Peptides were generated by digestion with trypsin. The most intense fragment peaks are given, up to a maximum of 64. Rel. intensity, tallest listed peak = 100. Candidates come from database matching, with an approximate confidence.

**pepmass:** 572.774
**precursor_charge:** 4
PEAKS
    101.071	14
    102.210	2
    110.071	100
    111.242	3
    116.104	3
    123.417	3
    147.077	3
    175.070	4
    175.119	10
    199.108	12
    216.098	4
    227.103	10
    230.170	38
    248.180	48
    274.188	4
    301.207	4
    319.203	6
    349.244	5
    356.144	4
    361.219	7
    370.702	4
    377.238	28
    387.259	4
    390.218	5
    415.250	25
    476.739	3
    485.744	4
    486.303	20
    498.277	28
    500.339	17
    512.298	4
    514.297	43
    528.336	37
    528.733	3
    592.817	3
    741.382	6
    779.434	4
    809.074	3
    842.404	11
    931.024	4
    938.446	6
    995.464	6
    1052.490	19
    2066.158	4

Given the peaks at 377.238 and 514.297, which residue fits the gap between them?
The distance between the peaks is 137.059, which fits the residue mass of histidine (H), 137.059.

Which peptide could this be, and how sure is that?
[+229.1629]-FHPEETSSSSQTQDHSVR (near certain)

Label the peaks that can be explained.
101.071 [Imm-Q]; 110.071 [Imm-H]; 147.077 [int(SS-CO)]; 175.070 [int(SS)]; 175.119 [y1]; 199.108 [int(PE-CO)]; 216.098 [int(SQ)]; 227.103 [int(PE)]; 230.170 [intact tag]; 274.188 [y2]; 349.244 [a1]; 356.144 [int(PEE)]; 361.219 [y3]; 370.702 [b4 2+]; 377.238 [b1]; 476.739 [b6-H2O 2+]; 485.744 [b6 2+]; 486.303 [a2]; 498.277 [y4]; 514.297 [b2]; 842.404 [y7]

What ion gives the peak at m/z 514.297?
At m/z 514.297 the ion is b2, which denotes the first 2 residues (FH), charge 1+.

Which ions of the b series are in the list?
b1, b2, b4 and b6.

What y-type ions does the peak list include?
y1, y2, y3, y4 and y7.

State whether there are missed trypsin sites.
Zero missed sites.